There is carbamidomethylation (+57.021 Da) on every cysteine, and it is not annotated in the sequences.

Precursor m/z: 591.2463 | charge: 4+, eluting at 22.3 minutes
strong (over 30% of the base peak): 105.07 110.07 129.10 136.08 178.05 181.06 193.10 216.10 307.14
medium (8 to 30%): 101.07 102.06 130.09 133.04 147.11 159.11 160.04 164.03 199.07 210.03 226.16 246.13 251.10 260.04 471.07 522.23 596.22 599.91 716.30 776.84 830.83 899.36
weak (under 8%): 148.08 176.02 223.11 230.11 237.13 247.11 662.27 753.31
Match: SQYSVHYNRVCQDECECK 90%
Modified residues: only the fixed ones
Elemental formula: C95H144N30O35S3
Share of listed intensity explained: 49%
Bonds covered: 6 of 17
Observed mass: 2360.956 Da
Stretches of unproven order: S1-Q2, Y3-V5, Y7-E14, C15-E16
Annotation:
mz,ion
101.07,imm. Q
102.06,imm. E
110.07,imm. H
129.10,y1-H2O
130.09,y1-NH3
133.04,imm. C(cam)
136.08,imm. Y
147.11,y1
199.07,b2-NH3
216.10,b2
307.14,y2
596.22,y4
599.91,y13+++
716.30,y16+++
830.83,y12++
899.36,y13++

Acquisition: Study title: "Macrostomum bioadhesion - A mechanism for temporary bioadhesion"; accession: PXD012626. The sample is from Macrostomum lignano. Experimental condition: strain: DV1; material: adhesive footprints. Digestion of the proteins employed trypsin. Run on Q Exactive, fragmented with HCD.